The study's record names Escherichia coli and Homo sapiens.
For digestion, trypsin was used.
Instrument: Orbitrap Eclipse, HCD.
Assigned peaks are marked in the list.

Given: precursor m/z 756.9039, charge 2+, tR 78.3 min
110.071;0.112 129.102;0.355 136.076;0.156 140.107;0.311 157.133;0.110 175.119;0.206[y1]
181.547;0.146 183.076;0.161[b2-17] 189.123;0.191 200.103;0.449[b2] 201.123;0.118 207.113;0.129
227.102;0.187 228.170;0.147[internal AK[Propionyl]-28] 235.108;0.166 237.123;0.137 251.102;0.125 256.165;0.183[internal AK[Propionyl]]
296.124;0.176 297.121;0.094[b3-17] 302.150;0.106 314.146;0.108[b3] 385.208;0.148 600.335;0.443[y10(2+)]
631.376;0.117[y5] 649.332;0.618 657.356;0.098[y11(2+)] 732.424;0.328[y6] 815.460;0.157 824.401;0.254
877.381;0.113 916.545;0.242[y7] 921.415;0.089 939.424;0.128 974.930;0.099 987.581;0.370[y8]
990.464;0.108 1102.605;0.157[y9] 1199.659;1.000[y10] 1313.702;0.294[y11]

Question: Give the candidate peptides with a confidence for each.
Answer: AQNPDAK[Propionyl]TTELIR
Confidence: highly likely

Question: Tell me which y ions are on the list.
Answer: y1, y5, y6, y7, y8, y9, y10 and y11.

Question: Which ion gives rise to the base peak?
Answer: The ion observed at m/z 1199.659 is y10. It represents the last 10 residues (PDAKTTELIR), charge 1+.

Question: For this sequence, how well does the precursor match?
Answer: theoretical_mz=756.9045; error=-0.7 ppm.